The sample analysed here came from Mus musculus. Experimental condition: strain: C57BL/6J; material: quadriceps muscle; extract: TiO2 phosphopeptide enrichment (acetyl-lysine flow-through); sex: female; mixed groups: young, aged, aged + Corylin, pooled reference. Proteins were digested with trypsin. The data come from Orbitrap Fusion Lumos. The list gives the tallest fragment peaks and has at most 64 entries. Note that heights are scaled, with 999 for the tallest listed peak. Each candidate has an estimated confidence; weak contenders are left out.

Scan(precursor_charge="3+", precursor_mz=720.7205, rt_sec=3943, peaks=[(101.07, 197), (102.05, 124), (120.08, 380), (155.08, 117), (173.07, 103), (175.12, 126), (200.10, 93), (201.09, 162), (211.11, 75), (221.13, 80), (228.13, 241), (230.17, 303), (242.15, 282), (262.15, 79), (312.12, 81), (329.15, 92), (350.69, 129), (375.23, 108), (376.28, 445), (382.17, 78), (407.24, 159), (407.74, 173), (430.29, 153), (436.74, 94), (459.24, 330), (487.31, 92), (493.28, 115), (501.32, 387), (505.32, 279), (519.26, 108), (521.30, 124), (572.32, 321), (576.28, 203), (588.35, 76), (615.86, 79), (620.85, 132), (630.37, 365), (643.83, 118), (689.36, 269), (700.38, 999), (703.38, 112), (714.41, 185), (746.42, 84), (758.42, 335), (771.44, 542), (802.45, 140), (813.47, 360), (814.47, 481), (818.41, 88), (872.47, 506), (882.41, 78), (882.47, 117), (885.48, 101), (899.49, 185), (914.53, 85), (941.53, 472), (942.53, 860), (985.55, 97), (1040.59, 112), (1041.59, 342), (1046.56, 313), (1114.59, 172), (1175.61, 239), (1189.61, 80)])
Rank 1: [+229.1629]-SLAEQNLEFQGPLEISR, 99%
Modified residues: a TMT 6/10/11-plex tag on the N-terminus
Precursor error: -1.3 ppm
Matched intensity: 36%
Protein's organism: Mus musculus
Precursor neutral mass: 2159.140 Da
Residues whose order the peaks leave open: S1-L2, P12-E14
Peak identities:
immonium Q 101.07
immonium E 102.05
immonium F 120.08
y1 175.12
intact tag 230.17
y2 262.15
internal-AEQ 329.15
y3 375.23
b2 430.29
b3 501.32
b4 630.37
y6 714.41
b5 758.42
y7 771.44
b6 872.47
y8-17 882.47
y8 899.49
b7 985.55
y9 1046.56
b8 1114.59
y10 1175.61